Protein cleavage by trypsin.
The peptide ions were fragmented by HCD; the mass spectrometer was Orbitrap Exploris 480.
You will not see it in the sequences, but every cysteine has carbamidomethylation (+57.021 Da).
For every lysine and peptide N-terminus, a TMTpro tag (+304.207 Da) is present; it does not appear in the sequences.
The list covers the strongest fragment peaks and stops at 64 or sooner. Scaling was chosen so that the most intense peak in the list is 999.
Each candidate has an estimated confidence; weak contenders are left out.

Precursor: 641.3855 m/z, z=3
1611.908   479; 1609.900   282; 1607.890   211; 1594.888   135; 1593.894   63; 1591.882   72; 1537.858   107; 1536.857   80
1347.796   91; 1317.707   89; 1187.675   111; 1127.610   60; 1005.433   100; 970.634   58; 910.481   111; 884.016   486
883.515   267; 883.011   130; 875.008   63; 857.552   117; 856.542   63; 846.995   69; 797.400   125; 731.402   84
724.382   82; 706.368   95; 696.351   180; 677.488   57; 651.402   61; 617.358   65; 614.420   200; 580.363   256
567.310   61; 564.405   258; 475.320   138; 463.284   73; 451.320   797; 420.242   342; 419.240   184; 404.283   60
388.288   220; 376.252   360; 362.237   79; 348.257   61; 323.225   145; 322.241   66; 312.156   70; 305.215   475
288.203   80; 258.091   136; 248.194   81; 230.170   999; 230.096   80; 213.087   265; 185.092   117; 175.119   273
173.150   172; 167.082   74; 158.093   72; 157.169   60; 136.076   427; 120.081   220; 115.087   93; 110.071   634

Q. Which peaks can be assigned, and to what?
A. 120.081 [immonium F]; 305.215 [whole tag]; 420.242 [b1]; 451.320 [y1]; 567.310 [b2]; 580.363 [y2]; 696.351 [b3]; 797.400 [b4]; 910.481 [b5]

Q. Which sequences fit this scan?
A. DFETLKEK
Reliability: high